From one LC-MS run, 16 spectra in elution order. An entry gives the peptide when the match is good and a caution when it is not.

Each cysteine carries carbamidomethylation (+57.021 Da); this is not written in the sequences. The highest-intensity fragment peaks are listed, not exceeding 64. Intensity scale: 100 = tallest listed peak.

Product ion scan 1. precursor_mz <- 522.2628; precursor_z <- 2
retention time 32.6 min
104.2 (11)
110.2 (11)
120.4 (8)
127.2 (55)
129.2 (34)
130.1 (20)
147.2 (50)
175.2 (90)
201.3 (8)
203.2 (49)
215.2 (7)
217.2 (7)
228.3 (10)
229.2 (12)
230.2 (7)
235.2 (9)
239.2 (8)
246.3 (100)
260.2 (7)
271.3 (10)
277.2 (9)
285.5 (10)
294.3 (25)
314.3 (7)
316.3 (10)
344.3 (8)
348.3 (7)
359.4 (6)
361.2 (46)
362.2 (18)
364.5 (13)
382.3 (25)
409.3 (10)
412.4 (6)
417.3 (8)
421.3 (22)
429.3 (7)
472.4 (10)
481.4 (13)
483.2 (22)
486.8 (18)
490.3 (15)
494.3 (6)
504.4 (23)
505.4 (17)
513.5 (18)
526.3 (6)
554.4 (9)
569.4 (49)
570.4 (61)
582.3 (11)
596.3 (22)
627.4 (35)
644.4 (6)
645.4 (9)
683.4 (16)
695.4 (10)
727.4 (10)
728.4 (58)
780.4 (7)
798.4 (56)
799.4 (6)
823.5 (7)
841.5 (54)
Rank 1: AMLTHEDVK - confident, 99%
Fragment assignments:
* 246.3 = y2
* 175.2 = a2
* 728.4 = y6
* 798.4 = b7
* 841.5 = y7
* 147.2 = y1
* 203.2 = b2
* 361.2 = y3
* 627.4 = y5
* 129.2 = y1-H2O
* 421.3 = y7^2+
* 513.5 = prec-H2O^2+
* 486.8 = y8^2+
* 683.4 = b6
* 490.3 = y4
* 104.2 = immonium M
* 110.2 = immonium H
* 316.3 = b3
* 228.3 = y2-H2O
* 554.4 = b5
* 344.3 = y3-NH3
* 417.3 = b4
* 780.4 = b7-H2O
* 314.3 = y5^2+
* 823.5 = y7-H2O
* 412.4 = y7-H2O^2+
* 526.3 = a5
* 799.4 = b7 iso1

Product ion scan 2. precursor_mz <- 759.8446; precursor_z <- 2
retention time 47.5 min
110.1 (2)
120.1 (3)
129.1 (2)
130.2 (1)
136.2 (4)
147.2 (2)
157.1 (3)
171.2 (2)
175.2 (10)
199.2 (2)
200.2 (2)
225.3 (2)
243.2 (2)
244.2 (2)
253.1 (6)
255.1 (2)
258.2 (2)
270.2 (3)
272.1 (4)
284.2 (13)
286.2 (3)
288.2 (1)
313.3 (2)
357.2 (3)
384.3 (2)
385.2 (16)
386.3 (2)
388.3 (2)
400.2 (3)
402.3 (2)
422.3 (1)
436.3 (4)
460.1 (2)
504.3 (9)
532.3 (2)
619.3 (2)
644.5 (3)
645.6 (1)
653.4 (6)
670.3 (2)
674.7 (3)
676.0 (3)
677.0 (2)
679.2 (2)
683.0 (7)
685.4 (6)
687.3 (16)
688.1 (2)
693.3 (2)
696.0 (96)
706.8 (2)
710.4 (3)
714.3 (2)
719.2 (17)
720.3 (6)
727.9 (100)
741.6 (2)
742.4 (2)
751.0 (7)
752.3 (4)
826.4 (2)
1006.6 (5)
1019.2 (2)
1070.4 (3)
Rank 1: RLDFM[Oxidation]M[Oxidation]QEFNR - fairly confident, 90%
Fragment assignments:
* 385.2 = b3
* 175.2 = y1
* 504.3 = a4
* 751.0 = prec-H2O^2+
* 253.1 = b2-NH3
* 436.3 = y3
* 272.1 = y2-NH3
* 357.2 = a3
* 120.1 = immonium F
* 270.2 = b2
* 157.1 = y1-H2O
* 679.2 = b5
* 129.1 = a1
* 386.3 = b3 iso1

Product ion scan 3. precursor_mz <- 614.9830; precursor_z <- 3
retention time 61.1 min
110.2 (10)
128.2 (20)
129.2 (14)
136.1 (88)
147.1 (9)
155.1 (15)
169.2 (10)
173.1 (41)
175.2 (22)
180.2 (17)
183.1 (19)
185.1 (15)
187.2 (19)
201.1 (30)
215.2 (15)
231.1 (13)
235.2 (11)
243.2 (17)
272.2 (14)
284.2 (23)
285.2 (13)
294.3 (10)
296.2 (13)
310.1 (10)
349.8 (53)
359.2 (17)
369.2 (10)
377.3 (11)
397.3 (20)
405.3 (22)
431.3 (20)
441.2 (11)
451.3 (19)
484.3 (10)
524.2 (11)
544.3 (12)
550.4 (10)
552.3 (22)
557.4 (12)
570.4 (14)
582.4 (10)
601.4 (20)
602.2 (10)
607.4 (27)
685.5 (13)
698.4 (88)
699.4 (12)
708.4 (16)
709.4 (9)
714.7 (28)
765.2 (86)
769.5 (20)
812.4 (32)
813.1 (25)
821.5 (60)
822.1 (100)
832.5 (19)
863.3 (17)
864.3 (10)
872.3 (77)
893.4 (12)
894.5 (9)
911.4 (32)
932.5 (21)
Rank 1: DDENKPLVYAPGLHFK - confident, 99%
Fragment assignments:
* 698.4 = y6
* 136.1 = immonium Y
* 349.8 = y6^2+
* 911.4 = b8
* 812.4 = b7
* 932.5 = y8
* 601.4 = y5
* 431.3 = y3
* 769.5 = y7
* 685.5 = y12^2+
* 231.1 = b2
* 893.4 = b8-H2O
* 699.4 = y6 iso1
* 544.3 = y4
* 294.3 = y2
* 110.2 = immonium H
* 147.1 = y1

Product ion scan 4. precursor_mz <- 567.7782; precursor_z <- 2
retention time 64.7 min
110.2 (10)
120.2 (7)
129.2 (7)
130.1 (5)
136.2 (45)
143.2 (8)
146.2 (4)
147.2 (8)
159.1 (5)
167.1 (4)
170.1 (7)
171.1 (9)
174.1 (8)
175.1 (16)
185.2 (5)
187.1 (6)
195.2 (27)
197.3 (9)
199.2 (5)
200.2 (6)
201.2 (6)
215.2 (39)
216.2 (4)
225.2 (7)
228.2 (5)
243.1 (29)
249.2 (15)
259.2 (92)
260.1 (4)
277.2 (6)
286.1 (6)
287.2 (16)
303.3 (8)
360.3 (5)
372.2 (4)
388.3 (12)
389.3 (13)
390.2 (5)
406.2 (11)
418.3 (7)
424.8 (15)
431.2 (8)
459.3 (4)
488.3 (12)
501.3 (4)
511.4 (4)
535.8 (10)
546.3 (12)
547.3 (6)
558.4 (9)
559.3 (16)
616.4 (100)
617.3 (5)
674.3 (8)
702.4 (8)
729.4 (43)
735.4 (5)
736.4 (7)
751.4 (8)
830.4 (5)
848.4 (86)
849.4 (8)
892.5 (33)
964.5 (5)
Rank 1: [Acetyl]-MIPGFEDGVK - confident, 99%
Fragment assignments:
* 259.2 = a2
* 848.4 = y8
* 287.2 = b2
* 424.8 = y8^2+
* 147.2 = y1
* 174.1 = b1
* 849.4 = y8 iso1
* 303.3 = y3
* 751.4 = y7
* 129.2 = y1-H2O
* 120.2 = immonium F
* 418.3 = y4
* 286.1 = y3-NH3
* 228.2 = y2-H2O
* 830.4 = y8-H2O
* 146.2 = a1

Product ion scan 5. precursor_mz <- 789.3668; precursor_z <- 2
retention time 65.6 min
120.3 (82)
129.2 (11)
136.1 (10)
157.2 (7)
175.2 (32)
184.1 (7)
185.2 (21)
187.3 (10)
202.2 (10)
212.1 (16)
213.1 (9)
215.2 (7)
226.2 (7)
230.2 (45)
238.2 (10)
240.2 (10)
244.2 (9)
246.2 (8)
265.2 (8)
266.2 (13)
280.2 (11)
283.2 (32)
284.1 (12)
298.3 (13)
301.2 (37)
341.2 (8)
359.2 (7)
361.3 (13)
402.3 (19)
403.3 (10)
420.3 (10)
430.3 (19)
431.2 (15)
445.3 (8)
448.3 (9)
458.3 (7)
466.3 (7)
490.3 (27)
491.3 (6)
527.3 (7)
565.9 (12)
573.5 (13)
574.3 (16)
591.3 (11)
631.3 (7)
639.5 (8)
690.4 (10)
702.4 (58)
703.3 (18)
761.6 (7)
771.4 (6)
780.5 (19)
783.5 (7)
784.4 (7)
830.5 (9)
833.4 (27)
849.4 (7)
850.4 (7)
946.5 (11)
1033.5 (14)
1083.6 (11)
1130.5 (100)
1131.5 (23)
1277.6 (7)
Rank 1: QTAFPSIMPDEADR - confident, 99%
Fragment assignments:
* 1130.5 = y10
* 120.3 = immonium F
* 702.4 = y6
* 230.2 = b2
* 301.2 = b3
* 175.2 = y1
* 283.2 = b3-H2O
* 833.4 = y7
* 490.3 = y4
* 1131.5 = y10 iso1
* 780.5 = prec-H2O^2+
* 430.3 = b4-H2O
* 703.3 = y6 iso1
* 212.1 = b2-H2O
* 1033.5 = y9
* 361.3 = y3
* 565.9 = y10^2+
* 946.5 = y8
* 420.3 = a4
* 202.2 = a2
* 448.3 = b4
* 639.5 = y11^2+
* 527.3 = b5-H2O
* 157.2 = y1-H2O
* 1277.6 = y11
* 491.3 = y4 iso1

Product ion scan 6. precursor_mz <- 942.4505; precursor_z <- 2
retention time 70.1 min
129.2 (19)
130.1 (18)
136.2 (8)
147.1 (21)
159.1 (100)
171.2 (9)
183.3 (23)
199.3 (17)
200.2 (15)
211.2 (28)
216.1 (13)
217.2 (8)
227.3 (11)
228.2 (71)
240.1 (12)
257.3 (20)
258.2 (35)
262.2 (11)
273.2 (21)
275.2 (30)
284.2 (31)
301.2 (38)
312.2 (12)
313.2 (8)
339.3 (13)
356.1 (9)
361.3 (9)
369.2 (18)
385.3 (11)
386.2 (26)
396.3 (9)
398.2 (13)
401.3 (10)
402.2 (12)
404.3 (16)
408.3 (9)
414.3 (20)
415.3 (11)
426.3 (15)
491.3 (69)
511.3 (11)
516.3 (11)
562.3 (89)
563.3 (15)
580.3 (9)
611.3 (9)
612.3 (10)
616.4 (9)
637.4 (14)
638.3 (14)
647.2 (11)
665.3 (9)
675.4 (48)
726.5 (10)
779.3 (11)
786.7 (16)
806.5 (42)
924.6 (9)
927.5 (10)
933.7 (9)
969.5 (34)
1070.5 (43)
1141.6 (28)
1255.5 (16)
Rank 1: LNWNTNATYMIASEQK - confident, 99%
Fragment assignments:
* 159.1 = immonium W
* 562.3 = y5
* 228.2 = b2
* 491.3 = y4
* 675.4 = y6
* 1070.5 = y9
* 806.5 = y7
* 258.2 = y2-NH3
* 969.5 = y8
* 275.2 = y2
* 1141.6 = y10
* 211.2 = b2-NH3
* 386.2 = a3 or y3-H2O
* 147.1 = y1
* 257.3 = y2-H2O
* 414.3 = b3
* 1255.5 = y11
* 404.3 = y3
* 563.3 = y5 iso1
* 511.3 = b4-NH3
* 612.3 = b5-NH3
* 933.7 = prec-H2O^2+
* 396.3 = b3-H2O
* 611.3 = b5-H2O
* 136.2 = immonium Y

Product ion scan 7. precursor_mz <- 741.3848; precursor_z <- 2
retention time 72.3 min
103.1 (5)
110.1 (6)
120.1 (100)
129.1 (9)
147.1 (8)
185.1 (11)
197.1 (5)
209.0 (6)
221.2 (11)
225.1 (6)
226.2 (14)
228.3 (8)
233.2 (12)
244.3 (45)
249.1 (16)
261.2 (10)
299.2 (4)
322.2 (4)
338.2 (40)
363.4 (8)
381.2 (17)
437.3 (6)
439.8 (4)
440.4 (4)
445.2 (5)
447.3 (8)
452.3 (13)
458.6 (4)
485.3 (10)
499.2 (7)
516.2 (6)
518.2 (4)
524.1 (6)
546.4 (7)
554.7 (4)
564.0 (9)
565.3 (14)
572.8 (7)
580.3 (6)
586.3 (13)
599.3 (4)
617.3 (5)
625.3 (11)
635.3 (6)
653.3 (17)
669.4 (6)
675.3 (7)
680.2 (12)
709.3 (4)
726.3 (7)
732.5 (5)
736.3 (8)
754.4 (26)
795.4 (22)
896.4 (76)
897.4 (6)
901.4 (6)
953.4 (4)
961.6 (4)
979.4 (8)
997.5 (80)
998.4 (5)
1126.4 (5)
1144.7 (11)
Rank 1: [Gln->pyro-Glu]-QILFTTDDIAHPK - confident, 99%
Fragment assignments:
* 120.1 = immonium F
* 997.5 = y9
* 896.4 = y8
* 244.3 = y2
* 338.2 = b3
* 795.4 = y7
* 381.2 = y3
* 226.2 = y2-H2O
* 565.3 = y5
* 452.3 = y4
* 586.3 = b5
* 680.2 = y6
* 1144.7 = y10
* 485.3 = b4
* 129.1 = y1-H2O
* 564.0 = y10-H2O^2+
* 147.1 = y1
* 979.4 = y9-H2O
* 572.8 = y10^2+
* 499.2 = y9^2+
* 110.1 = immonium H
* 225.1 = b2
* 897.4 = y8 iso1
* 669.4 = b6-H2O
* 1126.4 = y10-H2O
* 732.5 = prec-H2O^2+
* 197.1 = a2
* 998.4 = y9 iso1

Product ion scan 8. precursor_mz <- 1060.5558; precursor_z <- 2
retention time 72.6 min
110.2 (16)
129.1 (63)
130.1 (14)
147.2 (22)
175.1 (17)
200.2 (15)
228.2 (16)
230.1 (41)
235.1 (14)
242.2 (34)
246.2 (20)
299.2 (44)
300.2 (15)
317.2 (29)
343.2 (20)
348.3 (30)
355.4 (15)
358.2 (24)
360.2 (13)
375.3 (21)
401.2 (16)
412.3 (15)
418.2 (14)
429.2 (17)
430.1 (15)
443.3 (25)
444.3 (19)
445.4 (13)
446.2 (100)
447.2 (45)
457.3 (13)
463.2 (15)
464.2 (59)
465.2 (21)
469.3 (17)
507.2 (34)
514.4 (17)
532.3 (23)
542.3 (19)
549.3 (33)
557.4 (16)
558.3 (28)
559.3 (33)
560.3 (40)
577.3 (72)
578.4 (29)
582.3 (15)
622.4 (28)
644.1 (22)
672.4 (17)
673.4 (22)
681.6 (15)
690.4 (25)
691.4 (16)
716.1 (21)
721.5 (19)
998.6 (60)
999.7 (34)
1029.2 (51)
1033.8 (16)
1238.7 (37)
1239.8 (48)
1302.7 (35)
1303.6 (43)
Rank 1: NDSFLLKPVSNAIVDM[Oxidation]NVK - confident, 99%
Fragment assignments:
* 446.2 = b4-H2O
* 577.3 = b5
* 129.1 = y1-H2O
* 464.2 = b4
* 299.2 = b3-H2O
* 230.1 = b2
* 560.3 = b5-NH3
* 1302.7 = y12
* 507.2 = y4
* 559.3 = b5-H2O
* 549.3 = a5
* 578.4 = b5 iso1
* 317.2 = b3
* 622.4 = y5
* 690.4 = b6
* 673.4 = b6-NH3
* 147.2 = y1
* 644.1 = b12^2+
* 465.2 = b4 iso1
* 716.1 = y13^2+
* 246.2 = y2
* 343.2 = y3-NH3
* 721.5 = y6
* 672.4 = b6-H2O
* 228.2 = y2-H2O
* 360.2 = y3

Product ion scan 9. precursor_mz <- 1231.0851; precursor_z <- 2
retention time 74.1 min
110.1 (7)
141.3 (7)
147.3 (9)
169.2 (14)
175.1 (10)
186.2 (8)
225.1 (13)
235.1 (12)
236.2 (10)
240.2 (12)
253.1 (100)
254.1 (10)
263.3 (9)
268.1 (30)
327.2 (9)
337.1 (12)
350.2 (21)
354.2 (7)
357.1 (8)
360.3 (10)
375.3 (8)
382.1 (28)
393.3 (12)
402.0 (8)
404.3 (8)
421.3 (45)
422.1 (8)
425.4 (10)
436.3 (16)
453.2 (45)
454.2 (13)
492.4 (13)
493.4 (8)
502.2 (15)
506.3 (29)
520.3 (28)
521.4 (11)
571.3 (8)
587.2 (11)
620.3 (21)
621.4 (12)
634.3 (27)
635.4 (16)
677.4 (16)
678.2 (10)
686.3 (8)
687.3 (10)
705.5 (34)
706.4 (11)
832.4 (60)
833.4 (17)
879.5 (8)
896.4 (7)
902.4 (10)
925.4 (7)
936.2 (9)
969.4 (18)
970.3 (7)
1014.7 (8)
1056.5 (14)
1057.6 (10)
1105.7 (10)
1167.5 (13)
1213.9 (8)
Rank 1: DHPAVNAPVIEMMSHPDNPYVK - confident, 99%
Fragment assignments:
* 253.1 = b2
* 832.4 = y7
* 421.3 = b4
* 705.5 = b7
* 506.3 = y4
* 520.3 = b5
* 634.3 = b6
* 620.3 = y5
* 350.2 = b3
* 969.4 = y8
* 833.4 = y7 iso1
* 677.4 = a7
* 502.2 = b5-H2O
* 1056.5 = y9
* 225.1 = a2
* 393.3 = a4
* 235.1 = b2-H2O
* 521.4 = b5 iso1
* 706.4 = b7 iso1
* 687.3 = b7-H2O
* 1057.6 = y9 iso1
* 147.3 = y1
* 1014.7 = b10
* 110.1 = immonium H
* 970.3 = y8 iso1

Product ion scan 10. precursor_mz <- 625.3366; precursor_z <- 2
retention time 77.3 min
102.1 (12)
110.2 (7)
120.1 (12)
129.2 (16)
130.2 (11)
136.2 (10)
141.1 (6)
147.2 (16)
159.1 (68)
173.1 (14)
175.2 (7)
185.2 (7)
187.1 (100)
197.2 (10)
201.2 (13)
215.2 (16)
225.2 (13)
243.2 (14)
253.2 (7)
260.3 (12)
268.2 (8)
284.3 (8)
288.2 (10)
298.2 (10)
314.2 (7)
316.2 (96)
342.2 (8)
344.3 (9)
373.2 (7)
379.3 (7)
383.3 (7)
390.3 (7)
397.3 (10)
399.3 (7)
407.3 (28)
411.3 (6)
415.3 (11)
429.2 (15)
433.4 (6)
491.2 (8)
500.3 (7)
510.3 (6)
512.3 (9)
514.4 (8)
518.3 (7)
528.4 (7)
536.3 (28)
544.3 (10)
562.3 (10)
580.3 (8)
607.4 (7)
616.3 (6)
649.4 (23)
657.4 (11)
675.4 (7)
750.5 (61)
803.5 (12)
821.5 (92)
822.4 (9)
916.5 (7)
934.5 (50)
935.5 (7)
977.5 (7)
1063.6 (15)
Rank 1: DAELATIEFLK - tentative, 50% / DAELATLEFLK - tentative, 50%
The sequence fits with Ile and with Leu.
Fragment assignments (top candidate):
* 187.1 = b2
* 316.2 = b3
* 821.5 = y7
* 159.1 = a2
* 750.5 = y6
* 934.5 = y8
* 536.3 = y4
* 407.3 = y3
* 649.4 = y5
* 129.2 = y1-H2O
* 147.2 = y1
* 429.2 = b4
* 1063.6 = y9
* 243.2 = y2-NH3
* 260.3 = y2
* 803.5 = y7-H2O
* 120.1 = immonium F
* 288.2 = a3
* 298.2 = b3-H2O
* 822.4 = y7 iso1
* 518.3 = y4-H2O
* 500.3 = b5
* 390.3 = y3-NH3
* 935.5 = y8 iso1
* 916.5 = y8-H2O
* 616.3 = prec-H2O^2+

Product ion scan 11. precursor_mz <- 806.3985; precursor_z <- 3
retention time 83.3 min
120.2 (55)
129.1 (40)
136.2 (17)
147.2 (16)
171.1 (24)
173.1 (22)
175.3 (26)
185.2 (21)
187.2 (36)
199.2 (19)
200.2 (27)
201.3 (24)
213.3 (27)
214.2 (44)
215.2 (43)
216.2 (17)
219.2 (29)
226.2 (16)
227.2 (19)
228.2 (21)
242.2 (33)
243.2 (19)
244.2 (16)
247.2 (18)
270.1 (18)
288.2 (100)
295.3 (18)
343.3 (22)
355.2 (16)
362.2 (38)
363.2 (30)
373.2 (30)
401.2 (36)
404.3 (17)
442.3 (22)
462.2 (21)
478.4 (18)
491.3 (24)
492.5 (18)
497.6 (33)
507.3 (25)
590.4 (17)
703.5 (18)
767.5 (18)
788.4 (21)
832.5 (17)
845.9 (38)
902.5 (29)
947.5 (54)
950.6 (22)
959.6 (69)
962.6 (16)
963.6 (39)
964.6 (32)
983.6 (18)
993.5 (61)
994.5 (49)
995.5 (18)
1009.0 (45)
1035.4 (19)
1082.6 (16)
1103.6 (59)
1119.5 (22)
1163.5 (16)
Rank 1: DGDIVNIDVTVIKDEFHGDTSK - confident, 99%
Fragment assignments:
* 288.2 = b3
* 959.6 = y17^2+
* 120.2 = immonium F
* 1009.0 = y18^2+
* 129.1 = y1-H2O
* 845.9 = y15^2+
* 401.2 = b4
* 373.2 = a4
* 902.5 = y16^2+
* 507.3 = y5
* 950.6 = y17-H2O^2+
* 173.1 = b2
* 788.4 = y14^2+
* 1035.4 = y9
* 270.1 = b3-H2O
* 1163.5 = y10
* 147.2 = y1

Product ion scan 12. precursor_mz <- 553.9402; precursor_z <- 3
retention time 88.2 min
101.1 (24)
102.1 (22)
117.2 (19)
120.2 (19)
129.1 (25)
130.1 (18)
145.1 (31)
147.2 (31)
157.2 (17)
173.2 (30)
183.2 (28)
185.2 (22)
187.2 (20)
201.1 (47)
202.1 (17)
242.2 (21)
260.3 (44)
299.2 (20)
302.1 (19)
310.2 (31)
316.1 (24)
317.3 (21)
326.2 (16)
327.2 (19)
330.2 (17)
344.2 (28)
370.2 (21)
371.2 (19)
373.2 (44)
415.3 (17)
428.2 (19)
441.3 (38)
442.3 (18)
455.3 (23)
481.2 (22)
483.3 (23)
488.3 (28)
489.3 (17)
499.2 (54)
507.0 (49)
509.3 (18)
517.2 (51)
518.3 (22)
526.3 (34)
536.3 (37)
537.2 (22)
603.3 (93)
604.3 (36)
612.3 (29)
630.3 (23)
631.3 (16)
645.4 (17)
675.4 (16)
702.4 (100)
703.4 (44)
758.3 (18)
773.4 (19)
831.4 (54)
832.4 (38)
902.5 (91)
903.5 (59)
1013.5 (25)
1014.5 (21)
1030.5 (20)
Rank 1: GSGDEAIQAEVDDILK - confident, 99%
Fragment assignments:
* 702.4 = y6
* 603.3 = y5
* 902.5 = y8
* 903.5 = y8 iso1
* 499.2 = b6-H2O
* 831.4 = y7
* 517.2 = b6
* 260.3 = y2
* 703.4 = y6 iso1
* 373.2 = y3
* 604.3 = y5 iso1
* 147.2 = y1
* 145.1 = b2
* 612.3 = b7-H2O
* 488.3 = y4
* 129.1 = y1-H2O
* 630.3 = b7
* 518.3 = b6 iso1
* 242.2 = y2-H2O
* 299.2 = b4-H2O
* 187.2 = y3^2+
* 1030.5 = y9
* 117.2 = a2
* 428.2 = b5-H2O
* 758.3 = b8
* 415.3 = b9^2+

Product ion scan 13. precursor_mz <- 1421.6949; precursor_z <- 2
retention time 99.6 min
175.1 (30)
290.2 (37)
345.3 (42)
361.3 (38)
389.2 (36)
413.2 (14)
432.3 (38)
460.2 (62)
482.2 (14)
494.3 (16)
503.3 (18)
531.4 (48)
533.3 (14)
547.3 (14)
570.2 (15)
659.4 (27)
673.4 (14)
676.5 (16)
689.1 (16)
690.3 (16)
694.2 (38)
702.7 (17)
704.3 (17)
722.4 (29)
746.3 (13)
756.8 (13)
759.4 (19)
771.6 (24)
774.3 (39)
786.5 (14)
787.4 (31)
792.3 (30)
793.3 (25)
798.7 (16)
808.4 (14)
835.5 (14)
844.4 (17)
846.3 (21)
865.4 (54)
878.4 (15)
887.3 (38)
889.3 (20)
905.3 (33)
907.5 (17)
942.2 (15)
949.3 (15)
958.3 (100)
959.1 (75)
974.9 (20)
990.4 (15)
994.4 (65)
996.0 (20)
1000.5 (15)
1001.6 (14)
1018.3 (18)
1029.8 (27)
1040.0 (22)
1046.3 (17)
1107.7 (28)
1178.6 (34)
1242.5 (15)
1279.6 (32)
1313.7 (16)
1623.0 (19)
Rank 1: AAFVAAQQGNASDALFTAIEGNYADAVR picked at isotope +1 - fairly confident, 90%
Fragment assignments:
* 994.4 = y9
* 460.2 = y4 or b5
* 865.4 = y8
* 531.4 = y5 or b6
* 345.3 = y3
* 694.2 = y6
* 290.2 = b3
* 389.2 = b4
* 1178.6 = y11
* 1279.6 = y12
* 787.4 = b8
* 175.1 = y1
* 1107.7 = y10
* 659.4 = b7
* 759.4 = a8
* 503.3 = a6
* 844.4 = b9
* 808.4 = y7

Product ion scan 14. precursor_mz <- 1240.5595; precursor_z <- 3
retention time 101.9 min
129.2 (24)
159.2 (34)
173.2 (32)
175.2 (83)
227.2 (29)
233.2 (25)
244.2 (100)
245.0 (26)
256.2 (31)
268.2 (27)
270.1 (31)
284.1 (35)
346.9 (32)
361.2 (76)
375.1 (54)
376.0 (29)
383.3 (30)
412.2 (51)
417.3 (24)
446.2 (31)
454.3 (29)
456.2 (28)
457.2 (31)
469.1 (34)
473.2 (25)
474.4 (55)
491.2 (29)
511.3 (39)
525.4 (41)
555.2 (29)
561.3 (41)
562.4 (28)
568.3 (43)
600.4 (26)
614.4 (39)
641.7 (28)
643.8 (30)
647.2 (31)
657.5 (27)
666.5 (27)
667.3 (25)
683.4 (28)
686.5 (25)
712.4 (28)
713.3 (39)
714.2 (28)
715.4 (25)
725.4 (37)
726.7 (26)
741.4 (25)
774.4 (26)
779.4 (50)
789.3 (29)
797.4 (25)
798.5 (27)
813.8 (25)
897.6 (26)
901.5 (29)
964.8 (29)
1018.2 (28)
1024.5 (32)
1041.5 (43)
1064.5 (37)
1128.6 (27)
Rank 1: DQMVGPWQVPVADCAVTTASLDSYYGEAM[Oxidation]SIGER - fairly confident, 90%
Fragment assignments:
* 244.2 = b2
* 175.2 = y1
* 361.2 = y3
* 474.4 = y4
* 375.1 = b3
* 779.4 = y7
* 1041.5 = b9
* 561.3 = y5
* 159.2 = immonium W
* 1024.5 = b9-NH3 or y19-H2O^2+
* 227.2 = b2-NH3
* 712.4 = b13^2+
* 1128.6 = y10
* 600.4 = a6
* 797.4 = b7-NH3

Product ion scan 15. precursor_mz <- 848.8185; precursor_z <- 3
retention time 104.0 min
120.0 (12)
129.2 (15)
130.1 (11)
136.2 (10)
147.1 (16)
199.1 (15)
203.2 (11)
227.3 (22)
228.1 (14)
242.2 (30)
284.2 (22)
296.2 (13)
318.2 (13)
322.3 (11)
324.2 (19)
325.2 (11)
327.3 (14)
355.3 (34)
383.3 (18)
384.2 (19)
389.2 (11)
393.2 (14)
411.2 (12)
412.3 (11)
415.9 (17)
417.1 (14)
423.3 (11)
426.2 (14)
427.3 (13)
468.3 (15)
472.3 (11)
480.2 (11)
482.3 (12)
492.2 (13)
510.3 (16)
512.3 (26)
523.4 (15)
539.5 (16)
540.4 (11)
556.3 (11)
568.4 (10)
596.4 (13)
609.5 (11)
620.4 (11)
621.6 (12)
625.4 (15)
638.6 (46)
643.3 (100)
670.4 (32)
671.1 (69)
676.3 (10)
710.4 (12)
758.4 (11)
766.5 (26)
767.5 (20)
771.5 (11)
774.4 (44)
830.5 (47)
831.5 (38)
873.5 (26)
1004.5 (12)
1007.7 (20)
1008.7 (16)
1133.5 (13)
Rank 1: AGLLLQLANLPTPPESVPINM[Oxidation]LVK - fairly confident, 90%
Fragment assignments:
* 830.5 = y7
* 355.3 = b4
* 670.4 = y12^2+
* 242.2 = b3
* 1007.7 = b10
* 415.9 = y7^2+
* 147.1 = y1
* 1008.7 = b10 iso1
* 468.3 = b5
* 129.2 = b2 or y1-H2O
* 596.4 = b6
* 620.4 = y5
* 568.4 = a6

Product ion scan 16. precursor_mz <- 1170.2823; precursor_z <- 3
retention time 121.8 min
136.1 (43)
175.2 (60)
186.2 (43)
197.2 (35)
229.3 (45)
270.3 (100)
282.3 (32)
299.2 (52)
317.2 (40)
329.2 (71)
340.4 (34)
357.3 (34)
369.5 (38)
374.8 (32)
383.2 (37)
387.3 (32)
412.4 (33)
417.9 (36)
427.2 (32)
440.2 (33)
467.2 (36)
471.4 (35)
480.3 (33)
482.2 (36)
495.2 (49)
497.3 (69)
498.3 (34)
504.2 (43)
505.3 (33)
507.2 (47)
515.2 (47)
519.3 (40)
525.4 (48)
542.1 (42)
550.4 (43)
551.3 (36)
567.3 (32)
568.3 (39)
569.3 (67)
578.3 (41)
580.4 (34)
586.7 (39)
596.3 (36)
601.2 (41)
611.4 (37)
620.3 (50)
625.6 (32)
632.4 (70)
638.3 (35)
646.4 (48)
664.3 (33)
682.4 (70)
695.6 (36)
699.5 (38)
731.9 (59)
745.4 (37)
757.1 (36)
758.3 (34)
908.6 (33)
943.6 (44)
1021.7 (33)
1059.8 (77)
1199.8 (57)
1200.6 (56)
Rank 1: SSLLNALLGLQDEILTNDVSNVSGLGQHTTTAAR - leaning, 80% / SSLLNALLGLQNEILTNDVSNVSGLGQHTTTAAR picked at isotope +1 - doubtful, 5%
More than one peptide fits the precursor and some of the fragments.
Fragment assignments (top candidate):
* 175.2 = y1 or b2
* 1199.8 = y12
* 620.3 = y6
* 519.3 = y5
* 317.2 = y3
* 699.5 = b7
* 1021.7 = y20^2+

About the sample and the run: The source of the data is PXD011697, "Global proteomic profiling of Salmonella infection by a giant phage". The proteins underwent trypsin digestion. Acquired on Orbitrap Fusion Lumos. MS2 resolution: low (0.5 m/z tolerance).